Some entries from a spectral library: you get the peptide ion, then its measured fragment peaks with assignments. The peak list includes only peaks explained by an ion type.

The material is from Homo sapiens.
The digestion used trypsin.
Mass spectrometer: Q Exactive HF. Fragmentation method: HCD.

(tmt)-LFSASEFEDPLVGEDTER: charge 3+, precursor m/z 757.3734
120.081=999 [F immonium], 706.300=580 [y6], 864.466=536 [b6], 1015.505=392 [y9],
183.149=384 [PL-CO internal], 805.368=379 [y7], 175.119=369 [y1], 405.209=345 [y3],
735.424=328 [b5], 230.170=328 [intact tag], 648.392=312 [b4], 343.254=306 [b1],
577.355=257 [b3], 490.322=257 [b2], 717.413=205 [b5-H2O], 211.144=199 [PL internal],
1255.605=174 [b9], 836.471=153 [a6], 846.455=146 [b6-H2O], 520.236=132 [y4],
315.259=127 [a1], 217.082=120 [SE internal], 277.118=120 [EF internal], 199.071=118 [SE-H2O internal],
918.453=112 [y8], 249.123=112 [EF-CO internal], 1011.536=100 [b7], 620.397=90 [a4],
245.077=87 [ED internal], 559.345=87 [b3-H2O], 187.071=74 [GE internal], 649.279=73 [y5],
707.428=71 [a5], 392.145=71 [FED internal], 213.087=68 [DP internal], 326.171=67 [DPL internal],
185.092=64 [DP-CO internal], 304.161=62 [y2], 630.382=60 [b4-H2O], 1140.577=59 [b8],
462.327=59 [a2], 158.092=57 [y1-NH3], 227.066=56 [ED-H2O internal], 231.098=54 [TE internal],
549.359=46 [a3], 983.541=39 [a7], 689.273=39 [y6-NH3], 141.066=37 [SA-H2O internal],
159.076=37 [SA internal], 203.103=37 [TE-CO internal], 302.098=35 [GED internal], 503.209=34 [y4-NH3],
287.135=33 [y2-NH3], 1237.593=31 [b9-H2O], 788.344=30 [y7-NH3], 112.087=29 [R-NH3 immonium],
403.147=29 [GEDT internal], 310.212=29 [PLV internal], 688.290=28 [y6-H2O], 388.182=27 [y3-NH3]
Certainty: 99%